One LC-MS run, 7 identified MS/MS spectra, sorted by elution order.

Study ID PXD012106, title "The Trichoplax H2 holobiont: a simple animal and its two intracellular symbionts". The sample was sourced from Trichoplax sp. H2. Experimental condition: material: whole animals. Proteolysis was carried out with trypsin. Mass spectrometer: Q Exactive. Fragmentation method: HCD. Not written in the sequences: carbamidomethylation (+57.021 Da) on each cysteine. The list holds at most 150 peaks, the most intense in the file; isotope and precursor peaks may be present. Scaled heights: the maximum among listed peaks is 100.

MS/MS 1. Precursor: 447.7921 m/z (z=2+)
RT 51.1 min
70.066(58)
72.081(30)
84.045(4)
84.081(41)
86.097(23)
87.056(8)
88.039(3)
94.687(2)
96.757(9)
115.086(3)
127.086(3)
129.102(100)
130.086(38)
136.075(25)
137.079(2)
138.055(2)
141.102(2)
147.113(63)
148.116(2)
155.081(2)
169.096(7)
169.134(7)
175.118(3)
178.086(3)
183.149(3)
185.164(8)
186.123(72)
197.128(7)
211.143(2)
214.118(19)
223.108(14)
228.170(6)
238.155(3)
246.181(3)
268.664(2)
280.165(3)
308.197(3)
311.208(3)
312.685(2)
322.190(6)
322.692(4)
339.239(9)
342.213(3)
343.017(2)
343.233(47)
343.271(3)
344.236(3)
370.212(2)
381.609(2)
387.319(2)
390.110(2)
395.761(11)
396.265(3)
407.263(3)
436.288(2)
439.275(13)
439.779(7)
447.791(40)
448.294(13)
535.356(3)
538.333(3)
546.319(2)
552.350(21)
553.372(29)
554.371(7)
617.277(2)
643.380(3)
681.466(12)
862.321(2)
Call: NVKPIPVK, 98%
Modifications: none | Chemical formula: C42H75N11O10 | Calculated monoisotopic mass: 893.5698 Da | Measured neutral mass: 893.570 Da
Annotated peaks: y1 at 147.113 | y2 at 246.181 | y3 at 343.233 | y5 at 553.372 | y6 at 681.466 | b2 at 214.118 | b3 at 342.213 | b5 at 552.350 | y1-H2O at 129.102 | y1-NH3 at 130.086 | y2-H2O at 228.170 | a1 at 87.056 | a2 at 186.123 | p-NH3^2 at 439.275 | p^2 at 447.791 | int(PV-CO) at 169.134 | int(PI-CO) at 183.149 | int(PV) at 197.128 | int(PI) at 211.143 | int(PIP) at 308.197 | int(KPI) at 339.239 | int(PIPV) at 407.263 | int(KPIP) at 436.288 | immonium P at 70.066 | immonium V at 72.081 | immonium K-NH3 at 84.081 | immonium L/I at 86.097 | y1 M+1 at 148.116 | y3 M+1 at 344.236 | p-NH3^2 M+1 at 439.779 | p^2 M+1 at 448.294 | y5 M+1 at 554.371

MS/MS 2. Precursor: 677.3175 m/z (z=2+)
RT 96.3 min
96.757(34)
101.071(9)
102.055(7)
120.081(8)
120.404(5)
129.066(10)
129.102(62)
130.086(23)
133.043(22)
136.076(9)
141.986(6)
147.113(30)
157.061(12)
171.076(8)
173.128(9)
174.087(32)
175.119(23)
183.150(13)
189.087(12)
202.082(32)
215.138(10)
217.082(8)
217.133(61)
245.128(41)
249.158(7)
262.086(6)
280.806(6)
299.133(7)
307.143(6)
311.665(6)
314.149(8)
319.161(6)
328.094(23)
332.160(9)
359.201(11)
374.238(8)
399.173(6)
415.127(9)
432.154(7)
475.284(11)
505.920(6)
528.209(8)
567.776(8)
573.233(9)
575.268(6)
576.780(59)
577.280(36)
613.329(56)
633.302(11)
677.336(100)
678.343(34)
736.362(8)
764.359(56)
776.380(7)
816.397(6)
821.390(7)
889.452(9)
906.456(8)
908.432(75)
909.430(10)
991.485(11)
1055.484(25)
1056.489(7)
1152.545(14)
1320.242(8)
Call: NSPFSSTSNLGDK, 99%
Modifications: none | Chemical formula: C56H88N16O23 | Calculated monoisotopic mass: 1352.6208 Da | Measured neutral mass: 1352.620 Da
Annotated peaks: y1 at 147.113 | y3 at 319.161 | y8 at 821.390 | y9 at 908.432 | y10 at 1055.484 | y11 at 1152.545 | y11^2 at 576.780 | b2 at 202.082 | b3 at 299.133 | y1-H2O at 129.102 | y1-NH3 at 130.086 | y11-H2O^2 at 567.776 | a2 at 174.087 | int(SPF-H2O) at 314.149 | int(SPF) at 332.160 | immonium F at 120.081 | y11^2 M+1 at 577.280 | y9 M+1 at 909.430 | y10 M+1 at 1056.489

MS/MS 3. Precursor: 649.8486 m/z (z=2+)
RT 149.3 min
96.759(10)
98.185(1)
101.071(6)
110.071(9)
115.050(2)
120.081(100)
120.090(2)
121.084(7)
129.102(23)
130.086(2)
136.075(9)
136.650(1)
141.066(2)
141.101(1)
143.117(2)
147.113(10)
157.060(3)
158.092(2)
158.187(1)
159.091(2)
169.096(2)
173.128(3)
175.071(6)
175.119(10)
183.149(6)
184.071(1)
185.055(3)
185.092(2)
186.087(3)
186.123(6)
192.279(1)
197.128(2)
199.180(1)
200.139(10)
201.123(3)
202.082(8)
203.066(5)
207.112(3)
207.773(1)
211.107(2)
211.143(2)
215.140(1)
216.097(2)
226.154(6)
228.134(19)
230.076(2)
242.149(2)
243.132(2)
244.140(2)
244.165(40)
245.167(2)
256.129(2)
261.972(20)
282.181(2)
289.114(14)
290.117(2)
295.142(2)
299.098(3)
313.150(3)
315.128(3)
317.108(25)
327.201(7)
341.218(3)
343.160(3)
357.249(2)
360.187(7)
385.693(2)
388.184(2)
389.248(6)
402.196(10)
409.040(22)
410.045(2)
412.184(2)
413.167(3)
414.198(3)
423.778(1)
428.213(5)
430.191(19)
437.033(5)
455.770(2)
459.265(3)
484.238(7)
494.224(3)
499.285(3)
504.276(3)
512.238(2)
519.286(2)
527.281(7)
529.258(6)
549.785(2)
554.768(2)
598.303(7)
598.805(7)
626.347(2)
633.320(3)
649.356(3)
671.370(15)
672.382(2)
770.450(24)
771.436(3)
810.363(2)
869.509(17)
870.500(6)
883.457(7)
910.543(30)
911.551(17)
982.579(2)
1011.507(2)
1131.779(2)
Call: SDNLVVGQEIPK, 99%
Modifications: none | Chemical formula: C56H95N15O20 | Calculated monoisotopic mass: 1297.6878 Da | Measured neutral mass: 1297.683 Da
Annotated peaks: y1 at 147.113 | y2 at 244.165 | y3 at 357.249 | y6 at 671.370 | y8 at 869.509 | y9 at 982.579 | b2 at 203.066 | b3 at 317.108 | b4 at 430.191 | b5 at 529.258 | y1-H2O at 129.102 | y1-NH3 at 130.086 | y2-H2O at 226.154 | b2-H2O at 185.055 | b3-H2O at 299.098 | b4-H2O at 412.184 | b4-NH3 at 413.167 | b5-NH3 at 512.238 | a2 at 175.071 | a3 at 289.114 | a4 at 402.196 | int(GQE) at 315.128 | int(NLV) at 327.201 | int(DNL) at 343.160 | int(VGQE) at 414.198 | int(GQEI) at 428.213 | immonium Q at 101.071 | y2 M+1 at 245.167 | a3 M+1 at 290.117

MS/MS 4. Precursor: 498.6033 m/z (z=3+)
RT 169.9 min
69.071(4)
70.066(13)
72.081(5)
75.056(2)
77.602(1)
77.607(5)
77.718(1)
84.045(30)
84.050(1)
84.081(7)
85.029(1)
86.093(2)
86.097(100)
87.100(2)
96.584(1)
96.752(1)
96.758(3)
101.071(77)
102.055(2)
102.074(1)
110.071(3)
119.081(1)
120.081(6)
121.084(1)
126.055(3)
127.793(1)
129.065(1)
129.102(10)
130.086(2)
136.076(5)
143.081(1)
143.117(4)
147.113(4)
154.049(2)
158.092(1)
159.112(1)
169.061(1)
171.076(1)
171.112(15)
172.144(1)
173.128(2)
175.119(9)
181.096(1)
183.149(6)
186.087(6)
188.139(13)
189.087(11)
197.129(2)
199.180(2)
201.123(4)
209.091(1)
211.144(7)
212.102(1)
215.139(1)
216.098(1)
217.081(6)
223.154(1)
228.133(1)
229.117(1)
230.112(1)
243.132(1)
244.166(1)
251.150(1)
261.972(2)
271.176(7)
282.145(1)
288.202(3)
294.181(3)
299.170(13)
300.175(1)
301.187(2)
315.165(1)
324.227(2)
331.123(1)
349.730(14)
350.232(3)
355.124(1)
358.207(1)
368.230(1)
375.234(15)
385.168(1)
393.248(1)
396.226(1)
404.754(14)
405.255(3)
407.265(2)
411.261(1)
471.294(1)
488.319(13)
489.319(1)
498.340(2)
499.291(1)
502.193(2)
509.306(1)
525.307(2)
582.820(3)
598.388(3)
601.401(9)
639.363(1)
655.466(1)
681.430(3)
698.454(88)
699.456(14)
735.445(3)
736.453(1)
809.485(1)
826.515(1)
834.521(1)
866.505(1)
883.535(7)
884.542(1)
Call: SEIDSQVHALLGPK, 99%
Modifications: none | Chemical formula: C65H108N18O22 | Calculated monoisotopic mass: 1492.7886 Da | Measured neutral mass: 1492.788 Da
Annotated peaks: y1 at 147.113 | y2 at 244.166 | y3 at 301.187 | y6 at 598.388 | y7 at 735.445 | y7^2 at 368.230 | y8 at 834.521 | y10^2 at 525.307 | y11^2 at 582.820 | y12^2 at 639.363 | b2 at 217.081 | y1-H2O at 129.102 | y1-NH3 at 130.086 | a2 at 189.087 | int(SQV) at 315.165 | int(DSQ) at 331.123 | immonium P at 70.066 | immonium V at 72.081 | immonium E-H2O at 84.045 | immonium K-NH3 at 84.081 | immonium L/I at 86.097 | immonium Q at 101.071 | immonium E at 102.055 | immonium H at 110.071 | immonium L/I M+1 at 87.100 | immonium Q M+1 at 102.074 | y7 M+1 at 736.453
Likely also present: IGQPLISIR (2+, m/z 498.81): b2 at 171.112 | y1 at 175.119 | y2 at 288.202 | b3 at 299.170 | y3 at 375.234 | b4 at 396.226 | y4 at 488.319 | b5 at 509.306 | y5 at 601.401 | y6 at 698.454 | y7 at 826.515 | y8 at 883.535

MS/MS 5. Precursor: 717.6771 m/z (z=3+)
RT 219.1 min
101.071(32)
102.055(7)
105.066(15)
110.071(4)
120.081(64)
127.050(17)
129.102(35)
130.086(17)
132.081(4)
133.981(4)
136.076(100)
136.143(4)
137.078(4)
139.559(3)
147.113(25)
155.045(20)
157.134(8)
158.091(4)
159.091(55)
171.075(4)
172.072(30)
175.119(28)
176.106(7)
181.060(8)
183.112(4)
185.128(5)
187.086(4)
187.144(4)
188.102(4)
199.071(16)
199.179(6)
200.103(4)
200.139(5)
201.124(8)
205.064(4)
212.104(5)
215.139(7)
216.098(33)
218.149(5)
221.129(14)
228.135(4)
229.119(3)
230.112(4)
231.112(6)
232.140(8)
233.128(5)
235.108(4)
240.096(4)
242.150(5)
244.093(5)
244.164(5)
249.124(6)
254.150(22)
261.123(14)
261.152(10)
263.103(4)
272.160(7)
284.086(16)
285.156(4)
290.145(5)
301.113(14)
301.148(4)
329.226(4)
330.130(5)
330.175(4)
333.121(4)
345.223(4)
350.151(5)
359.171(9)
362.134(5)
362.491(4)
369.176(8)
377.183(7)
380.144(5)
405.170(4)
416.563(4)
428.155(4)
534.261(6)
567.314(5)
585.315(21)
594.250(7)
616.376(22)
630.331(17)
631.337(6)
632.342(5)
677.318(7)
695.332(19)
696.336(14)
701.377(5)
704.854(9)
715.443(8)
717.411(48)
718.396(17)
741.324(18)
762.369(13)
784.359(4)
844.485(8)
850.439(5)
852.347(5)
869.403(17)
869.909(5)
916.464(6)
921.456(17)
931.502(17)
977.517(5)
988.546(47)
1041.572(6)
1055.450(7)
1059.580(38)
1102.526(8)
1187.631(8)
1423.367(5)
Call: GNELDVDIIDNRDDTFTAK, 99%
Modifications: none | Chemical formula: C90H143N25O36 | Calculated monoisotopic mass: 2150.0128 Da | Measured neutral mass: 2150.009 Da
Annotated peaks: y1 at 147.113 | y2 at 218.149 | y5 at 567.314 | y9^2 at 534.261 | y12^2 at 704.854 | y13^2 at 762.369 | y15^2 at 869.403 | b2 at 172.072 | b3 at 301.113 | y1-H2O at 129.102 | y1-NH3 at 130.086 | y2-H2O at 200.139 | y2-NH3 at 201.124 | b2-NH3 at 155.045 | b3-NH3 at 284.086 | b14-NH3^2 at 784.359 | int(DVD) at 330.130 | immonium E at 102.055 | immonium F at 120.081 | y15^2 M+1 at 869.909

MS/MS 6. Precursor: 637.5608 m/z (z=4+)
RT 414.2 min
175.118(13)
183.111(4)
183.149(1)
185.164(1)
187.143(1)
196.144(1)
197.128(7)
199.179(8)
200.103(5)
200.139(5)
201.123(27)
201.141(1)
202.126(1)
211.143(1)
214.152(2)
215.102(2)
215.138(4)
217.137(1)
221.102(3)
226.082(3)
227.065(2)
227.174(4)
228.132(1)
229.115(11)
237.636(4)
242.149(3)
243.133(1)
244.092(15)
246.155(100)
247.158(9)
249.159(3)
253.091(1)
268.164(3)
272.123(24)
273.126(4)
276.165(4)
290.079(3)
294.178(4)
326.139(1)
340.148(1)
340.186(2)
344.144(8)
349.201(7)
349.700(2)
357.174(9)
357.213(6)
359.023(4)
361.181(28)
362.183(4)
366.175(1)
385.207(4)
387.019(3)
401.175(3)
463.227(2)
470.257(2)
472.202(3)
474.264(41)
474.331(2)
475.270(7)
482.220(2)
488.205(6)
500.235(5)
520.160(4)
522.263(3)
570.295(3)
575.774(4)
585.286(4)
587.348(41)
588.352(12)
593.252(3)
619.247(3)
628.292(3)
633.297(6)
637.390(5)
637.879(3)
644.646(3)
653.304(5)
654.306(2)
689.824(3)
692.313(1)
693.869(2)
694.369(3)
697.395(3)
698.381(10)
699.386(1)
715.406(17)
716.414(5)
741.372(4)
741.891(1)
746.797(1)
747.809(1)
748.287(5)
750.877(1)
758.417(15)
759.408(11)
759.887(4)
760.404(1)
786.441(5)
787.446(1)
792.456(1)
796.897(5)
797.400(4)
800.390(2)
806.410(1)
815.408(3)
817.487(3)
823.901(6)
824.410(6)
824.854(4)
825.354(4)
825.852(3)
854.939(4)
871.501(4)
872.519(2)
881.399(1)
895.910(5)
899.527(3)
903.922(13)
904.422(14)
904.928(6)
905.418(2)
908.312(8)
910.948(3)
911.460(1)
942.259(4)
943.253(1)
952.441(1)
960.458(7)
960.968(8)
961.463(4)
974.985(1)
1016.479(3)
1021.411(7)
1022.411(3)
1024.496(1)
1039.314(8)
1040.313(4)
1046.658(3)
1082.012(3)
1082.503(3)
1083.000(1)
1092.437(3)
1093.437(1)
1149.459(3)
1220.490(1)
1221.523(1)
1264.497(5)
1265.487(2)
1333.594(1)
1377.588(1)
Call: GVDLDQLCEMSREDLAQLLDAR, 99%
Modifications: only the fixed ones | Chemical formula: C104H175N31O39S2 | Calculated monoisotopic mass: 2546.2105 Da | Measured neutral mass: 2546.214 Da
Annotated peaks: y1 at 175.118 | y2 at 246.155 | y3 at 361.181 | y4 at 474.264 | y4^2 at 237.636 | y5 at 587.348 | y5^2 at 294.178 | y6 at 715.406 | y7 at 786.441 | y8 at 899.527 | y12^2 at 693.869 | y14^2 at 823.901 | y15^2 at 903.922 | y16^2 at 960.458 | y17^2 at 1024.496 | y18^2 at 1082.012 | b3 at 272.123 | b4 at 385.207 | b5 at 500.235 | b6 at 628.292 | b7 at 741.372 | y6-H2O at 697.395 | y6-NH3 at 698.381 | y6-H2O^2 at 349.201 | y13-NH3^2 at 750.877 | b5-H2O at 482.220 | a4 at 357.213 | p-NH3^4 at 633.297 | int(LL-CO) at 199.179 | int(AQ) at 200.103 | int(QL-CO) at 214.152 | int(VD) at 215.102 | int(LL) at 227.174 | int(QL) at 242.149 | int(DQ) at 244.092 | int(CE) at 290.079 | int(DLD) at 344.144 | int(LDQ) at 357.174 | int(RED) at 401.175 | int(LDQL) at 470.257 | int(DLDQ) at 472.202 | int(SRED) at 488.205 | y2 M+1 at 247.158 | b3 M+1 at 273.126 | y6-H2O^2 M+1 at 349.700 | y3 M+1 at 362.183 | y4 M+1 at 475.270 | y5 M+1 at 588.352 | y6-NH3 M+1 at 699.386 | y6 M+1 at 716.414 | y7 M+1 at 787.446 | y14^2 M+1 at 824.410 | y15^2 M+1 at 904.422 | y15^2 M+2 at 904.928

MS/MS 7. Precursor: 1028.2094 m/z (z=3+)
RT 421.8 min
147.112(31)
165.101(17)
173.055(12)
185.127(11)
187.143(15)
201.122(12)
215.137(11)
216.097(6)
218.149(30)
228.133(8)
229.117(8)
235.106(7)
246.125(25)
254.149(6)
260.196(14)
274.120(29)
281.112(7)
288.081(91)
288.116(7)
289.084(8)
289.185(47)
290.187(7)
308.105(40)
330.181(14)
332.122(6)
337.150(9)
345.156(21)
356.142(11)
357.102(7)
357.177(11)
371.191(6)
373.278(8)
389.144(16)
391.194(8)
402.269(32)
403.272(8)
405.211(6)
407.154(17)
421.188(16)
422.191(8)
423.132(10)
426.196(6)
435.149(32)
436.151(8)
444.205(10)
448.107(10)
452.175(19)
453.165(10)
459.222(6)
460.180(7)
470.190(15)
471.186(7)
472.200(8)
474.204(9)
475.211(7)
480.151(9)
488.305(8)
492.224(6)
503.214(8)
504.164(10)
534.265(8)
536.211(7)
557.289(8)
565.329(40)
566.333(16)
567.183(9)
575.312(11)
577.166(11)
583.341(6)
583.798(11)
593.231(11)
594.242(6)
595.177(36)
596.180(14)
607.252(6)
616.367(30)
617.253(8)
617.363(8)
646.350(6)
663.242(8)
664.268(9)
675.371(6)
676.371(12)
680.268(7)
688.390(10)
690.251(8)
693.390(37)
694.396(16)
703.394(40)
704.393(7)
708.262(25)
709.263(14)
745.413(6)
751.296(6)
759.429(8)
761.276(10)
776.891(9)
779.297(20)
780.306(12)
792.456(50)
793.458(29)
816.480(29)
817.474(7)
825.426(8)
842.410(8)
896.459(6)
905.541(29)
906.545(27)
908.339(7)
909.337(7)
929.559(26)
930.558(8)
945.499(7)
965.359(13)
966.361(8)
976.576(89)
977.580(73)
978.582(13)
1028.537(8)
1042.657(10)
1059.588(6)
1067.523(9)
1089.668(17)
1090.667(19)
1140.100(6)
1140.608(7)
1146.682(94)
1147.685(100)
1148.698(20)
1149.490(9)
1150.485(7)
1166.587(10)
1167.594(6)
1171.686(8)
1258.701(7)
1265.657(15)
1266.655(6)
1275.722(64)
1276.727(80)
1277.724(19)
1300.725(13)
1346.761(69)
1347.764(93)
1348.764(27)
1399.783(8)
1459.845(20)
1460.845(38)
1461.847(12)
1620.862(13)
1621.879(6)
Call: YPNHTVIAGNVVTGEMVEELILSGADIIK, 99%
Modifications: none | Chemical formula: C137H224N34O44S | Calculated monoisotopic mass: 3081.6056 Da | Measured neutral mass: 3081.606 Da
Annotated peaks: y1 at 147.112 | y2 at 260.196 | y3 at 373.278 | y3^2 at 187.143 | y4 at 488.305 | y6 at 616.367 | y7 at 703.394 | y8 at 816.480 | y9 at 929.559 | y10 at 1042.657 | y11 at 1171.686 | y12 at 1300.725 | y13 at 1399.783 | b7 at 825.426 | b8 at 896.459 | b10 at 1067.523 | b10^2 at 534.265 | b11 at 1166.587 | b11^2 at 583.798 | b12 at 1265.657 | b15^2 at 776.891 | b16^2 at 842.410 | y7 M+1 at 704.393 | y9 M+1 at 930.558 | b11 M+1 at 1167.594 | b12 M+1 at 1266.655
Likely also present: DGDFCLAEGIAIVQYLAAK (2+, m/z 1027.52): b2 at 173.055 | y2 at 218.149 | b3 at 288.081 | y3 at 289.185 | y4 at 402.269 | b4 at 435.149 | y5 at 565.329 | b5 at 595.177 | y6 at 693.390 | b6 at 708.262 | b7 at 779.297 | y7 at 792.456 | y8 at 905.541 | b8 at 908.339 | b9 at 965.359 | y9 at 976.576 | y10 at 1089.668 | y11 at 1146.682 | b11 at 1149.490 | y12 at 1275.722 | y13 at 1346.761 | y14 at 1459.845